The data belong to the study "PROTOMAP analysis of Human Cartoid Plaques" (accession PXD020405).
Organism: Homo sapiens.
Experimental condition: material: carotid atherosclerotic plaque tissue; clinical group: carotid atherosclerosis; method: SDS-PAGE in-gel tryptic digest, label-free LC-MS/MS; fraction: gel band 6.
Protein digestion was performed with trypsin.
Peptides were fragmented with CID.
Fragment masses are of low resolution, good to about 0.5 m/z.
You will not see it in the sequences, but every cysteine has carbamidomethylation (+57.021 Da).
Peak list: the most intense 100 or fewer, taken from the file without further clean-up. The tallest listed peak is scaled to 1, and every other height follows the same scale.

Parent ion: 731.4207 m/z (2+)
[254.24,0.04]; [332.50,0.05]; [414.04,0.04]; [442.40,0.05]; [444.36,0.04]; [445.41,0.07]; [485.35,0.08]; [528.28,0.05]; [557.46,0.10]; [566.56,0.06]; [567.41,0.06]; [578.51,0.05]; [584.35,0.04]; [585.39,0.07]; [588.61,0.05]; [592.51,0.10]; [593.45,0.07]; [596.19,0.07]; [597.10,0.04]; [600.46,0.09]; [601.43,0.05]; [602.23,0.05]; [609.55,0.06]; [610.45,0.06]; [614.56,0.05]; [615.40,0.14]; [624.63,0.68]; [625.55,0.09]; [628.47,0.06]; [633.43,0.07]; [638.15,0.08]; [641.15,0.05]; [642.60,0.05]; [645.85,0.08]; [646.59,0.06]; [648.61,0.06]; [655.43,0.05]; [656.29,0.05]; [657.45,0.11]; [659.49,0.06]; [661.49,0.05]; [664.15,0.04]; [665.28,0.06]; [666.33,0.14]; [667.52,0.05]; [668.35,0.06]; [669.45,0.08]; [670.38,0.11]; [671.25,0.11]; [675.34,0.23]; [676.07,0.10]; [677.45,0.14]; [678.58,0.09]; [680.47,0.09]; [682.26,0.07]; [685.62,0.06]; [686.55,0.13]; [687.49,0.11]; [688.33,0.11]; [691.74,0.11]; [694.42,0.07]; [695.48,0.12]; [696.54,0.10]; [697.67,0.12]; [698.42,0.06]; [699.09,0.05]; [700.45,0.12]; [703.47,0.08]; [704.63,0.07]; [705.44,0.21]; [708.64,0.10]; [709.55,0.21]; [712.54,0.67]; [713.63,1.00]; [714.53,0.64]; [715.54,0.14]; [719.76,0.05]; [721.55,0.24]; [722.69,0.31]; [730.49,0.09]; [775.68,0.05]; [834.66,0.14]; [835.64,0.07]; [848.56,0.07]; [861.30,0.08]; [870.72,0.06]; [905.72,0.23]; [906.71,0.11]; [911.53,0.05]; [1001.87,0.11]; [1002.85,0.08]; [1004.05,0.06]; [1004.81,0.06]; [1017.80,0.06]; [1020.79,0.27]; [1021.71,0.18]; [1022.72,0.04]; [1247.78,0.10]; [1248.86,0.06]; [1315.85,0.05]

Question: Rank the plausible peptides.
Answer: LTGGLDALEFIGKK, near certain, 99%

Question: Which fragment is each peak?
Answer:
254.24 b3-H2O
332.50 y3
442.40 b5
445.41 y4
557.46 b6
592.51 y5
624.63 y12^2+
628.47 b7
675.34 y13^2+
703.47 y6-H2O
721.55 y6
722.69 prec-H2O^2+
834.66 y7
835.64 y7 M+1
870.72 b9
905.72 y8
906.71 y8 M+1
1017.80 b10
1020.79 y9
1021.71 y9 M+1
1247.78 y12
1248.86 y12 M+1
1315.85 b13

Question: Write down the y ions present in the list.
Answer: y3, y4, y5, y6, y7, y8, y9, y12 and y13.

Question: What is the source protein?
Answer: Protein NOXP20 (FAM114A1, Q8IWE2), residues 224 to 237.

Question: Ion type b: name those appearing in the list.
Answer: b5, b6, b7, b9, b10 and b13.

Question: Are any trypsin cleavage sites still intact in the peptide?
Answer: 1 missed, following K13.